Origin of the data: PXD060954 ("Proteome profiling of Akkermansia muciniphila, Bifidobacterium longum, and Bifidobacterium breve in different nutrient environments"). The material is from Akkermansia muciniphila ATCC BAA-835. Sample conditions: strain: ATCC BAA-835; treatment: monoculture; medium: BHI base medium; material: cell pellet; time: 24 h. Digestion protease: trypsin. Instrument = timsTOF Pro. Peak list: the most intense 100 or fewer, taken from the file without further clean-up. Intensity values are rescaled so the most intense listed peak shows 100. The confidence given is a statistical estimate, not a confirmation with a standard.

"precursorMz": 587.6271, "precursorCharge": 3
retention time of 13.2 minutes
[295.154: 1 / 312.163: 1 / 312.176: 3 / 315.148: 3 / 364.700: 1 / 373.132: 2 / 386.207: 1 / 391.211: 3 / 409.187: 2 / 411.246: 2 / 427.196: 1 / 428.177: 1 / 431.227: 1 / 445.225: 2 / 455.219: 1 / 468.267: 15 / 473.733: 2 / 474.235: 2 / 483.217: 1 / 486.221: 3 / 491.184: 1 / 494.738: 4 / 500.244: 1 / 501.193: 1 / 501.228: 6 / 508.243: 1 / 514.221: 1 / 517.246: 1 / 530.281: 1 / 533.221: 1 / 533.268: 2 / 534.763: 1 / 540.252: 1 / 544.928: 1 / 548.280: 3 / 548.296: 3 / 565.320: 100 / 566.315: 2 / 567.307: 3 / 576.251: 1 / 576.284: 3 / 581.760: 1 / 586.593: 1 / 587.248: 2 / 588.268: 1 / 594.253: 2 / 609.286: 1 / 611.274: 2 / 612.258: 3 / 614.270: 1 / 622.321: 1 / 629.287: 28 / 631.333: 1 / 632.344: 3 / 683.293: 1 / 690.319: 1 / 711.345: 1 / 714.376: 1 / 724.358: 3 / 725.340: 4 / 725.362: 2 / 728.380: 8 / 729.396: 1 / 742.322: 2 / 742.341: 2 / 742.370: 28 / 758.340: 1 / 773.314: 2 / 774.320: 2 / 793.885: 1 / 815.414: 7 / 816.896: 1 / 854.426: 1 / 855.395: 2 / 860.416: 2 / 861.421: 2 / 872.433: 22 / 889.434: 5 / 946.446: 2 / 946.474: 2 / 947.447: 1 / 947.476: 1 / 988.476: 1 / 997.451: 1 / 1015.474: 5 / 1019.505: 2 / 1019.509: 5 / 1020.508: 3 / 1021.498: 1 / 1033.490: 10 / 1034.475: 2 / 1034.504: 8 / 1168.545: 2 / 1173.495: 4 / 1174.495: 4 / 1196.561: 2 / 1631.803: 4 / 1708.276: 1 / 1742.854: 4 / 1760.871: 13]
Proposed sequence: KQEDQIFGSYPGVHR (prob. 99%)
Chemical formula: C78H117N23O24 | Share of listed intensity explained: 76% | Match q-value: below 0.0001 | Neutral mass: 1759.859 Da | Residues the ladder does not order: Q2-E3
Peak labels: 565.320 [y5], 629.287 [b5], 742.370 [b6], 872.433 [y8], 468.267 [y4], 1760.871 [prec], 1033.490 [b9], 728.380 [y6], 815.414 [y7], 501.228 [b4], 1015.474 [b9-H2O], 889.434 [b7], 725.340 [b13²⁺], 724.358 [b6-H2O], 548.296 [y5-NH3], 612.258 [b5-NH3], 486.221 [internal EDQI], 1020.508 [y9 isotope], 315.148 [b5²⁺], 312.176 [y2], 391.211 [internal PGVH], 411.246 [y3], 1019.505 [y9], 725.362 [b6-H2O isotope], 473.733 [b8²⁺], 611.274 [b5-H2O], 445.225 [b7²⁺], 946.474 [b8], 474.235 [b8²⁺ isotope], 855.395 [y8-NH3], 1196.561 [b10], 373.132 [internal QED], 501.193 [internal QEDQ], 364.700 [y6²⁺], 508.243 [b9-H2O²⁺], 483.217 [b4-H2O], 816.896 [y14²⁺], 622.321 [y11-NH3²⁺], 711.345 [y6-NH3], 386.207 [b3], 793.885 [b14²⁺], 295.154 [y2-NH3], 854.426 [y8-H2O], 517.246 [b9²⁺], 947.476 [b8 isotope], 544.928 [y14³⁺], 714.376 [a6]